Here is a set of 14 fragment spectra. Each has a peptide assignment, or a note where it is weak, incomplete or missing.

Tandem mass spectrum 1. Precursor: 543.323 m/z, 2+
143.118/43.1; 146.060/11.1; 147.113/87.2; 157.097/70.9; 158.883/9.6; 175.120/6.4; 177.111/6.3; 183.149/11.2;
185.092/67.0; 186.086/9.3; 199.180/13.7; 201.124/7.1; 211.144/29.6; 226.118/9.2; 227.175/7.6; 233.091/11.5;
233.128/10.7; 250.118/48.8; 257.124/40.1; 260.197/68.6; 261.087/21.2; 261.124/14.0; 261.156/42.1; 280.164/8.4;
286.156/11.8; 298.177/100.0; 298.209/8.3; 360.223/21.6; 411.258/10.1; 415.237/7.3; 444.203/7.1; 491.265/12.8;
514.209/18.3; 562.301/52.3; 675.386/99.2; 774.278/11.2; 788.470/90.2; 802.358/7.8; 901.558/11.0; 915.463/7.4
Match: SPLIIAMVNK - 0.99
Modified residues: none
Protein match: Acetyl-CoA hydrolase (acer-1, Q18599)
Measured neutral mass: 1084.631 Da
Peak labels: y1 147.113; a2 157.097; internal PL-CO 183.149; b2 185.092; internal LI-CO 199.180; internal PL 211.144; internal LI 227.175; y2 261.156; b3-H2O 280.164; b3 298.177; y3 360.223; b4 411.258; internal IAMV 415.237; y4 491.265; y5 562.301; y6 675.386; y7 788.470; y8 901.558

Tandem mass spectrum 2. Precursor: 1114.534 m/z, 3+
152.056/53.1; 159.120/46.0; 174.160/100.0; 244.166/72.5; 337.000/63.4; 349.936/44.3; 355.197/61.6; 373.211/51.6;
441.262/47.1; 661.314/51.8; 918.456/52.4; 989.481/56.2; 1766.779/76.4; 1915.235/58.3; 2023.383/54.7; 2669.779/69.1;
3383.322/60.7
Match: APSIYESIGAPQMVQLQSEADFQQGQYEPK as its M+2 isotope - 0.60; alternatively another sequence or form - 0.40
Measured neutral mass: 3340.580 Da (M+2 peak)
Peak labels: y2 244.166; y3-H2O 355.197; y3 373.211; b6 661.314; b9 918.456; b10 989.481

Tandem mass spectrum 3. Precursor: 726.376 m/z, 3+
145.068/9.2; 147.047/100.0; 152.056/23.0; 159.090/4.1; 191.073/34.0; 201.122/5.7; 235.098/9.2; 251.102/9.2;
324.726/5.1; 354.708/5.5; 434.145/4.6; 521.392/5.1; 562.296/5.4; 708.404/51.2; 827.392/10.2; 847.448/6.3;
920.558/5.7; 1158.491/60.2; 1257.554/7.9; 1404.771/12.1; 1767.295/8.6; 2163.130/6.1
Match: PPGFVDDVTDDVLVPDVLHK - 0.60; alternatively another sequence or form - 0.40
Measured neutral mass: 2176.106 Da
Peak labels: y6++ 354.708; internal PDVLH 562.296; y6 708.404; b8 827.392; y8 920.558; b11 1158.491; b12 1257.554

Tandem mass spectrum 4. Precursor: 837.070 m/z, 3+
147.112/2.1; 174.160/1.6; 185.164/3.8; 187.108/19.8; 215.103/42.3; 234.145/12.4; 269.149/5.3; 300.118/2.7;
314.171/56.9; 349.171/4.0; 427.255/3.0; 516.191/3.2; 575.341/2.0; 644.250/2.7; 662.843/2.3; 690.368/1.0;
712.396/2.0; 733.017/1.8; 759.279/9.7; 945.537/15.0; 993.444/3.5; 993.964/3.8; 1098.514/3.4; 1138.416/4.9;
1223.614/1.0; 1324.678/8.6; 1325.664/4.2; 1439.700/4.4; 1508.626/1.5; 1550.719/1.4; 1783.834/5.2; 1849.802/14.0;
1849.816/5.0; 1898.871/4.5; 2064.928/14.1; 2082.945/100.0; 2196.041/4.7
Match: DVVIPSDSEQN[+0.9840]TYDVRDLIDSK - 0.98
Modified residues: deamidation on N11
Protein match: Acetyl-CoA carboxylase (pod-2, H2L0M0)
Measured neutral mass: 2508.188 Da
Peak labels: y1 147.112; a2 187.108; b2 215.103; y2 234.145; internal PSD 300.118; b3 314.171; y3 349.171; b4 427.255; internal PSDSE 516.191; y5 575.341; internal PSDSEQ 644.250; y11++ 662.843; y6 690.368; y8 945.537; y17++ 993.444; y19++ 1098.514; y10 1223.614; y11 1324.678; y12 1439.700; y13-NH3 1550.719; y15 1783.834; y16 1898.871; y18-H2O 2064.928; y18 2082.945; y19 2196.041

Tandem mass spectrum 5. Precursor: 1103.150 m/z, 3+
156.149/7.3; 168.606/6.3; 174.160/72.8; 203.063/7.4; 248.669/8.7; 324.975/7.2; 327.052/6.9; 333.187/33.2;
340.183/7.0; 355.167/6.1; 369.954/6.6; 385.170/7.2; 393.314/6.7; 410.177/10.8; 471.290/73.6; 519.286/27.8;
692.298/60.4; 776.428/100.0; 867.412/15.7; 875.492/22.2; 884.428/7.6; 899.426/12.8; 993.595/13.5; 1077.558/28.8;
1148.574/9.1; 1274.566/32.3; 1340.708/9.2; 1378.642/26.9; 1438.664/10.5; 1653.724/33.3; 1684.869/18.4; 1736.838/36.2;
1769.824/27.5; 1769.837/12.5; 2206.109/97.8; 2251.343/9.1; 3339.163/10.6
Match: DYREQPELDQYSESGMDDASDVGSLSVSAR as its M+1 isotope - 0.90
Modified residues: none
Protein match: DNA replication licensing factor MCM2 (mcm-2, Q9XXI9)
Measured neutral mass: 3306.428 Da (M+1 peak)
Peak labels: y3 333.187; internal PEL 340.183; y5 519.286; b5 692.298; y8 776.428; y9 875.492; y11 1077.558; y12 1148.574; b10 1274.566; y14 1378.642; b13 1653.724

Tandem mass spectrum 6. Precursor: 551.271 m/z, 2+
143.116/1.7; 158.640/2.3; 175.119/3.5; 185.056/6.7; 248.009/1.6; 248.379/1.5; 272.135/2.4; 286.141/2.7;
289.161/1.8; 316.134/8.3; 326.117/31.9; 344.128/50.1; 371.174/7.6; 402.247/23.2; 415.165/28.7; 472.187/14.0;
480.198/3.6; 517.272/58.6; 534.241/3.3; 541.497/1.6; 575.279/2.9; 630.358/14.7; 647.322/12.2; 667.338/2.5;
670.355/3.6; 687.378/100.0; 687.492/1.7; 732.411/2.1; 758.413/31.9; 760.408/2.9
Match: C[+39.9949]SLAGIDLNR - 0.70; alternatively another sequence or form - 0.30
Measured neutral mass: 1100.527 Da
Peak labels: y1 175.119; y2-NH3 272.135; internal GID 286.141; y2 289.161; a3 316.134; b3-H2O 326.117; b3 344.128; y3 402.247; b4 415.165; b5 472.187; y4 517.272; y5 630.358; y6-NH3 670.355; y6 687.378; y7 758.413

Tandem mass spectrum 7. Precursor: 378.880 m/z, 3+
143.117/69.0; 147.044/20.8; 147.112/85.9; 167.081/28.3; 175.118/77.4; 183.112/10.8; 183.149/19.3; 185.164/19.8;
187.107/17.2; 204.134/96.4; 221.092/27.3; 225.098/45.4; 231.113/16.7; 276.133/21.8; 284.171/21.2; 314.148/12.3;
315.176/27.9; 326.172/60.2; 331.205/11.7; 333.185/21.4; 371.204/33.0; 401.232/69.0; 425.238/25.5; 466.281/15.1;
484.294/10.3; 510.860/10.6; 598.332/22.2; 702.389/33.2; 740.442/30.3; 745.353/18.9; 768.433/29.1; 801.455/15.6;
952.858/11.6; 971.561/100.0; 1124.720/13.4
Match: YGLVGRN[+0.9840]GIGK - 0.95
Modified residues: deamidation on N7
Protein match: ABC transporter domain-containing protein (abcf-3, Q20306)
Measured neutral mass: 1133.618 Da
Peak labels: y1 147.112; y2-NH3 187.107; y2 204.134; b2 221.092; b6-NH3++ 315.176; y8++ 401.232; y7 702.389; y8 801.455; y10 971.561

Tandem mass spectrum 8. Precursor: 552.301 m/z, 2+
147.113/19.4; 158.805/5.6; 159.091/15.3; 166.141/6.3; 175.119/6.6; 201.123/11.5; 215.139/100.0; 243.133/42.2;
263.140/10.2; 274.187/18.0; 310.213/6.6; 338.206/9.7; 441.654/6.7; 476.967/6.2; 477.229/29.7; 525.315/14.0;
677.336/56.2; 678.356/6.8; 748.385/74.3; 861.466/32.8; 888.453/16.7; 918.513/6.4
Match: ELIASLSNQ[+0.9840]K - 0.55; alternatively ELIASLSN[+0.9840]QK - 0.40
Protein match: Saccharopine dehydrogenase (aass-1, U4PFH6)
Measured neutral mass: 1102.587 Da
Peak labels (top candidate): y1 147.113; internal SL 201.123; a2 215.139; b2 243.133; b3-H2O 338.206; y4 477.229; y7 748.385; y8 861.466

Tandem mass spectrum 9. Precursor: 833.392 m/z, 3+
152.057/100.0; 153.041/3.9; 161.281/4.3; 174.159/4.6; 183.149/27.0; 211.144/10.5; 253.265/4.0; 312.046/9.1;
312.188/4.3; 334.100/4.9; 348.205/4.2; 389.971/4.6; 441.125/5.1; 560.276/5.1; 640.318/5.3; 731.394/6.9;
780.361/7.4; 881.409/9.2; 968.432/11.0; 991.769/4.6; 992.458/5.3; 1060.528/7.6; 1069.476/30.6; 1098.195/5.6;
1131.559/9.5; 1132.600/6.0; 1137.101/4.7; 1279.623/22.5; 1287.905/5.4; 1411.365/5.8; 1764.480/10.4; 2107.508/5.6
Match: ATTAITENSEAEPITSTSSADC[+57.0215]LK as its M+1 isotope - 0.60; alternatively another sequence or form - 0.40
Measured neutral mass: 2497.154 Da (M+1 peak)
Peak labels: y12++ 640.318; y7 780.361; y8 881.409; y9 968.432; y10 1069.476; y12 1279.623

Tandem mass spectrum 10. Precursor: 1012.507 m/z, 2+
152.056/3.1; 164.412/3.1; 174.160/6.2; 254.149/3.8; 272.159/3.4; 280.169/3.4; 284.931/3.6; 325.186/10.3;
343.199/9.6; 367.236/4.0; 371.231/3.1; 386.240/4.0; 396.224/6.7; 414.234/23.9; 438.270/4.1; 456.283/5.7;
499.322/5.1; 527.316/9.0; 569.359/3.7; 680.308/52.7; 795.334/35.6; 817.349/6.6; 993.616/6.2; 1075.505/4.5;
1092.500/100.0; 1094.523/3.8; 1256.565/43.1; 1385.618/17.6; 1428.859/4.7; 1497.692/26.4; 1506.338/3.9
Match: AASLALLEYPSLN[+0.9840]STTDEK - 0.90
Modified residues: deamidation on N13
Protein match: Lipoamide acyltransferase component of branched-chain alpha-keto acid dehydrogenase complex, mitochondrial (dbt-1, Q23571)
Measured neutral mass: 2022.999 Da
Peak labels: internal ASL-H2O 254.149; internal ASL 272.159; b4-H2O 325.186; b4 343.199; a5 386.240; b5-H2O 396.224; b5 414.234; a6 499.322; b6 527.316; y6 680.308; y7 795.334; y10 1092.500; y13 1497.692

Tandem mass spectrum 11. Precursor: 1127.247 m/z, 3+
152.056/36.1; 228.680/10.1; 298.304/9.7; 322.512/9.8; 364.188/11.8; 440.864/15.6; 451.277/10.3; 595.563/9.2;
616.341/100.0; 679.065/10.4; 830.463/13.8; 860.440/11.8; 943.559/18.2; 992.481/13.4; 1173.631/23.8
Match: SIYLGASDGKPSLPIYVDN[+0.9840]GSATEITLPTGSVR - 0.60; alternatively another sequence or form - 0.40
Measured neutral mass: 3378.719 Da
Peak labels: b3 364.188; y6 616.341; y8 830.463; y9 943.559

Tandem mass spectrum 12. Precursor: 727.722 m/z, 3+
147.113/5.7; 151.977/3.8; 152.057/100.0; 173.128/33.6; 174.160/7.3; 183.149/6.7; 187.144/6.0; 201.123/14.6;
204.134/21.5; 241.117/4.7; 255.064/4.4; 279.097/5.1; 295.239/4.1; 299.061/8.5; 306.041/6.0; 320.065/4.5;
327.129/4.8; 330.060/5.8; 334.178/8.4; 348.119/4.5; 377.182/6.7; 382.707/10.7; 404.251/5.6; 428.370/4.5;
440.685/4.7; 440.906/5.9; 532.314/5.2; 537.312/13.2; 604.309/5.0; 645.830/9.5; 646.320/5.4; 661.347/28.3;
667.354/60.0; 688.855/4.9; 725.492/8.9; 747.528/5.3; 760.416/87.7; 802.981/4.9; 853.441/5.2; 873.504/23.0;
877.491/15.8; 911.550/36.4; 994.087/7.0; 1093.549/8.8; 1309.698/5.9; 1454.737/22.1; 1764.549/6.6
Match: [+26.0157]-VDGNRVPITDNTIVEQSLGK - 0.85; alternatively another sequence or form - 0.15
Modified residues: an acetaldehyde adduct on the N-terminus
Protein match: Large ribosomal subunit protein uL30 (rpl-7, O01802)
Measured neutral mass: 2180.144 Da
Peak labels: y1 147.113; internal SL-CO 173.128; internal SL 201.123; y2 204.134; b2 241.117; b6++ 334.178; b7++ 382.707; y4 404.251; y5 532.314; b11++ 604.309; b12-H2O++ 645.830; b12-NH3++ 646.320; y6 661.347; b6 667.354; y7 760.416; y8 873.504; b8 877.491; b10 1093.549

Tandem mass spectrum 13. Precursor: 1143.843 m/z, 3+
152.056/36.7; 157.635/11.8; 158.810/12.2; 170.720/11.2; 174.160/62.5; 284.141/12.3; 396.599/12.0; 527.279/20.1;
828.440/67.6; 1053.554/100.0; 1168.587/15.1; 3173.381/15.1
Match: DLSESENSRNSENGETYYSVN[+0.9840]PGAPVNEEIK - 0.55; alternatively another sequence or form - 0.45
Measured neutral mass: 3428.507 Da
Peak labels: y10++ 527.279; y7 828.440; y10 1053.554; y11 1168.587

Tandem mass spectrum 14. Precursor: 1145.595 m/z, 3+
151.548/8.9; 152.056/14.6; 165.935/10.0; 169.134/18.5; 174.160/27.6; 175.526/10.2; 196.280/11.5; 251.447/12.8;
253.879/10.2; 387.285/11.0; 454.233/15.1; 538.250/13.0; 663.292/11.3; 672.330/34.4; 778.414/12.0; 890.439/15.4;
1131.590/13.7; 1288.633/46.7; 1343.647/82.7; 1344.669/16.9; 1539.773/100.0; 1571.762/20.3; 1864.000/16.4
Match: RAADNSNYVTPVPSVPILPVPDGLAPSTSSQQR as its M+1 isotope - 0.60; alternatively another sequence or form - 0.40
Measured neutral mass: 3433.763 Da (M+1 peak)
Peak labels: b10-NH3++ 538.250; y13++ 672.330; y8 890.439; y11 1131.590; b12 1288.633; y13 1343.647; y15 1539.773; b15 1571.762

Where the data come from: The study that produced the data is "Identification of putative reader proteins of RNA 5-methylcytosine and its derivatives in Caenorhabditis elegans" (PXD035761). The sample was taken from Caenorhabditis elegans. Protease: trypsin. Instrument: Q Exactive. Fragment peaks have been charge-reduced to 1+ wherever their charge could be determined.